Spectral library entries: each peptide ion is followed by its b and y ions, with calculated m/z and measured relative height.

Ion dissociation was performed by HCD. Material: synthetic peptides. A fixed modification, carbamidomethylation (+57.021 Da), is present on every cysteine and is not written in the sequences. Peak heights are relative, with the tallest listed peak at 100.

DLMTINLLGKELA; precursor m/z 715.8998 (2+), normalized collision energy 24
[
203.14 = 39.0 "y2"
229.12 = 35.0 "b2"
332.18 = 6.0 "y3"
360.16 = 20.0 "b3"
460.28 = 10.0 "y4"
461.21 = 25.0 "b4"
517.30 = 49.0 "y5"
536.32 = 1.0 "y10(2+)"
550.31 = 28.0 "b10(2+)"
574.29 = 13.0 "b5"
601.84 = 9.0 "y11(2+)"
614.83 = 84.0 "b11(2+)"
630.38 = 26.0 "y6"
671.38 = 17.0 "b12(2+)"
688.33 = 7.0 "b6"
743.47 = 11.0 "y7"
801.42 = 19.0 "b7"
857.51 = 40.0 "y8"
914.50 = 16.0 "b8"
970.59 = 16.0 "y9"
971.52 = 7.0 "b9"
1071.64 = 22.0 "y10"
1099.62 = 10.0 "b10"
1202.68 = 7.0 "y11"
1228.66 = 100.0 "b11"
1341.74 = 2.0 "b12"
]

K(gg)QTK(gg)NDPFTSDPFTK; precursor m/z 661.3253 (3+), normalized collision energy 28
[
147.11 = 10.0 "y1"
248.16 = 14.0 "y2"
357.70 = 3.0 "b4(2+)"
371.20 = 20.0 "b2"
395.23 = 2.0 "y3"
398.20 = 3.0 "y7(2+)"
414.72 = 3.0 "b5(2+)"
472.23 = 40.0 "b6(2+)"
492.28 = 96.0 "y4"
520.26 = 76.0 "y9(2+)"
520.76 = 39.0 "b7(2+)"
577.77 = 5.0 "y10(2+)"
594.29 = 18.0 "b8(2+)"
607.31 = 9.0 "y5"
644.82 = 11.0 "b9(2+)"
694.34 = 35.0 "y6"
714.39 = 12.0 "b4"
745.85 = 10.0 "b11(2+)"
755.86 = 3.0 "y12(2+)"
794.37 = 2.0 "b12(2+)"
795.39 = 100.0 "y7"
806.39 = 15.0 "y13(2+)"
828.43 = 9.0 "b5"
870.42 = 2.0 "y14(2+)"
918.43 = 3.0 "b14(2+)"
942.46 = 37.0 "y8"
943.46 = 70.0 "b6"
1039.51 = 64.0 "y9"
1040.51 = 28.0 "b7"
1154.54 = 7.0 "y10"
1268.58 = 3.0 "y11"
]

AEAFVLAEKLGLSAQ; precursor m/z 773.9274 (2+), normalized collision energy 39
[
147.08 = 39.0 "y1"
201.09 = 100.0 "b2"
218.11 = 16.0 "y2"
272.12 = 89.0 "b3"
305.15 = 5.0 "y3"
418.23 = 1.0 "y4"
419.19 = 14.0 "b4"
475.25 = 2.0 "y5"
518.26 = 5.0 "b5"
588.34 = 4.0 "y6"
631.34 = 2.0 "b6"
716.43 = 7.0 "y7"
845.47 = 3.0 "y8"
916.51 = 6.0 "y9"
1029.59 = 5.0 "y10"
1128.66 = 1.0 "y11"
1129.63 = 1.0 "b11"
]

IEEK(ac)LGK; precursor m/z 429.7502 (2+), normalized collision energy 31
[
147.11 = 7.0 "y1"
204.13 = 18.0 "y2"
243.13 = 17.0 "b2"
317.22 = 27.0 "y3"
487.32 = 17.0 "y4"
542.28 = 4.0 "b4"
616.37 = 49.0 "y5"
745.41 = 100.0 "y6"
]

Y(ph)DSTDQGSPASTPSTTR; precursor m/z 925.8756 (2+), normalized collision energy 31
[
175.12 = 3.0 "y1"
276.17 = 3.0 "y2"
359.06 = 8.0 "b2"
377.21 = 3.0 "y3"
446.10 = 4.0 "b3"
459.24 = 2.0 "y9(2+)"
464.25 = 2.0 "y4"
547.14 = 1.0 "b4"
561.30 = 52.0 "y5"
662.17 = 3.0 "b5"
662.35 = 17.0 "y6"
749.38 = 19.0 "y7"
790.23 = 4.0 "b6"
820.42 = 5.0 "y8"
847.25 = 3.0 "b7"
917.47 = 100.0 "y9"
934.28 = 5.0 "b8"
1004.50 = 17.0 "y10"
1061.52 = 41.0 "y11"
1102.37 = 2.0 "b10"
1189.58 = 11.0 "y12"
1304.61 = 12.0 "y13"
1405.66 = 1.0 "y14"
]

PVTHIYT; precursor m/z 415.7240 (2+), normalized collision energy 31
[
120.07 = 18.0 "y1"
197.13 = 5.0 "b2"
218.12 = 12.0 "b4(2+)"
274.66 = 9.0 "b5(2+)"
283.13 = 19.0 "y2"
298.18 = 10.0 "b3"
435.24 = 100.0 "b4"
533.27 = 2.0 "y4"
548.32 = 23.0 "b5"
634.32 = 3.0 "y5"
733.39 = 4.0 "y6"
]

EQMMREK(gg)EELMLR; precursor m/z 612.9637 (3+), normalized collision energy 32
[
175.12 = 7.0 "y1"
258.11 = 6.0 "b2"
288.20 = 4.0 "y2"
403.17 = 1.0 "b6(2+)"
419.24 = 12.0 "y3"
532.33 = 17.0 "y4"
659.35 = 23.0 "y9(2+)"
661.37 = 22.0 "y5"
676.29 = 1.0 "b5"
724.87 = 43.0 "y10(2+)"
790.39 = 100.0 "y11(2+)"
805.33 = 3.0 "b6"
854.42 = 7.0 "y12(2+)"
1032.55 = 3.0 "y7"
1161.59 = 3.0 "y8"
]

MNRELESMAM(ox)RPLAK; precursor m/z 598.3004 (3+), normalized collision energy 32
[
147.11 = 95.0 "y1"
218.15 = 50.0 "y2"
266.12 = 5.0 "b4(2+)"
322.66 = 5.0 "b5(2+)"
387.18 = 15.0 "b6(2+)"
401.73 = 15.0 "y7(2+)"
402.19 = 10.0 "b3"
428.29 = 25.0 "y4"
430.70 = 20.0 "b7(2+)"
467.25 = 10.0 "y8(2+)"
496.22 = 5.0 "b8(2+)"
510.77 = 30.0 "y9(2+)"
531.23 = 15.0 "b4"
531.74 = 5.0 "b9(2+)"
575.29 = 5.0 "y10(2+)"
584.39 = 15.0 "y5"
644.32 = 30.0 "b5"
683.31 = 25.0 "b11(2+)"
731.42 = 20.0 "y6"
773.36 = 70.0 "b6"
788.38 = 45.0 "b13(2+)"
802.46 = 50.0 "y7"
823.89 = 100.0 "b14(2+)"
831.43 = 5.0 "y14(2+)"
860.39 = 75.0 "b7"
933.50 = 10.0 "y8"
991.43 = 20.0 "b8"
1020.53 = 10.0 "y9"
1062.47 = 10.0 "b9"
]

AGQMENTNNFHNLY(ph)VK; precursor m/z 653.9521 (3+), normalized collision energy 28
[
129.07 = 31.0 "b2"
147.11 = 26.0 "y1"
246.18 = 14.0 "y2"
257.12 = 63.0 "b3"
388.16 = 7.0 "b4"
427.20 = 3.0 "y6(2+)"
489.21 = 19.0 "y3"
500.74 = 3.0 "y7(2+)"
557.76 = 9.0 "y8(2+)"
602.29 = 13.0 "y4"
614.78 = 19.0 "y9(2+)"
665.30 = 32.0 "y10(2+)"
716.34 = 21.0 "y5"
722.32 = 53.0 "y11(2+)"
786.85 = 42.0 "y12(2+)"
852.37 = 100.0 "y13(2+)"
853.40 = 41.0 "y6"
1000.47 = 13.0 "y7"
1114.51 = 8.0 "y8"
1228.55 = 7.0 "y9"
1329.60 = 3.0 "y10"
]

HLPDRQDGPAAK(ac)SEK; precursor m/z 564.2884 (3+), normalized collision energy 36
[
147.11 = 10.0 "y1"
251.15 = 56.0 "b2"
276.16 = 3.0 "y2"
363.19 = 15.0 "y3"
431.71 = 2.0 "b7(2+)"
533.29 = 8.0 "y4"
544.27 = 2.0 "b10(2+)"
579.79 = 2.0 "b11(2+)"
604.33 = 6.0 "y5"
614.82 = 10.0 "y11(2+)"
664.84 = 2.0 "b12(2+)"
672.33 = 2.0 "y12(2+)"
675.37 = 2.0 "y6"
720.86 = 100.0 "y13(2+)"
772.42 = 3.0 "y7"
777.40 = 14.0 "y14(2+)"
829.44 = 14.0 "y8"
944.47 = 1.0 "y9"
]

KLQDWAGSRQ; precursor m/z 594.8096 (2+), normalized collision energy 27
[
147.08 = 30.5 "y1"
242.19 = 36.1 "b2"
303.18 = 4.2 "y2"
370.24 = 23.6 "b3"
390.21 = 8.3 "y3"
447.23 = 51.4 "y4"
474.22 = 15.3 "y8(2+)"
485.27 = 69.4 "b4"
518.27 = 61.1 "y5"
521.78 = 40.3 "b9(2+)"
671.35 = 13.9 "b5"
704.35 = 100.0 "y6"
742.39 = 12.5 "b6"
799.41 = 2.8 "b7"
819.37 = 61.1 "y7"
947.43 = 87.5 "y8"
1042.54 = 4.2 "b9"
1060.52 = 61.1 "y9"
]

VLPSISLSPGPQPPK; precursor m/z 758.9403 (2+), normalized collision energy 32
[
147.11 = 2.0 "y1"
213.16 = 15.0 "b2"
244.17 = 12.0 "y2"
310.21 = 1.0 "b3"
341.22 = 85.0 "y3"
360.71 = 1.0 "y7(2+)"
397.24 = 4.0 "b4"
510.33 = 2.0 "b5"
566.33 = 7.0 "y5"
597.36 = 2.0 "b6"
623.35 = 11.0 "y6"
652.86 = 36.0 "y13(2+)"
709.41 = 2.0 "y14(2+)"
720.40 = 100.0 "y7"
807.44 = 64.0 "y8"
920.52 = 21.0 "y9"
1007.55 = 57.0 "y10"
1120.64 = 16.0 "y11"
1207.67 = 17.0 "y12"
1304.72 = 22.0 "y13"
]